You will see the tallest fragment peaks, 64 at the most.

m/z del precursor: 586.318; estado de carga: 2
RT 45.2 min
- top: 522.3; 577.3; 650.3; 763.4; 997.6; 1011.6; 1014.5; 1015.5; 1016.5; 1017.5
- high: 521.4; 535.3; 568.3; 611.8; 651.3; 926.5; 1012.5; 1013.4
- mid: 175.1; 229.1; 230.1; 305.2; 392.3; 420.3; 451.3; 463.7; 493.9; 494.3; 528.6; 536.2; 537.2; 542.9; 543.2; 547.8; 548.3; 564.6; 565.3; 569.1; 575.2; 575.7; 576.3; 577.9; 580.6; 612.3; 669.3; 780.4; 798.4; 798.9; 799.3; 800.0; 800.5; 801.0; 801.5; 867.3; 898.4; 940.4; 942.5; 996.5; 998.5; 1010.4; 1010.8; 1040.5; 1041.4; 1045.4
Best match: (tmtpro)-SEELYAR (very strong)
Molecular formula: C45[13C]7H83N11[15N]2O17 | Calculated mass: 1170.6205 Da | Explained intensity: 33% | Cleavages seen: 6 of 6 | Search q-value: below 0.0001 | Observed mass: 1170.621 Da | Stretches of unproven order: none
Ions assigned: 522.3 (y4); 650.3 (b3); 763.4 (b4); 577.3 (prec-18(2+)); 997.6 (b6); 926.5 (b5); 651.3 (y5); 521.4 (b2); 392.3 (b1); 175.1 (y1); 780.4 (y6); 898.4 (a5); 229.1 (y2-17); 998.5 (b6 13C)

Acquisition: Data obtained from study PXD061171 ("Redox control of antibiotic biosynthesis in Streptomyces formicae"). The sample was obtained from Streptomyces formicae. The study examines how the formicamycin biosynthetic gene cluster in Streptomyces formicae is regulated by its pathway-specific regulators, including the redox-sensitive MarR-family repressor ForJ. Whole-cell proteomics compared wild type with a forJ deletion mutant grown on solid medium, using TMT16plex multiplexing with high-pH reversed-phase fractionation. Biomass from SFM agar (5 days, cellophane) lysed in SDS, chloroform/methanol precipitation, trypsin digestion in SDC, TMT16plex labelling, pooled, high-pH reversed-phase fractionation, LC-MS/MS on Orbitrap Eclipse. Sample details: material: whole-cell biomass; medium: SFM agar; time: 5 days growth. Proteins were proteolysed with trypsin. The instrument in this experiment was Orbitrap Eclipse; ions were fragmented by CID. Low-resolution MS/MS; allow 0.5 m/z on fragment masses.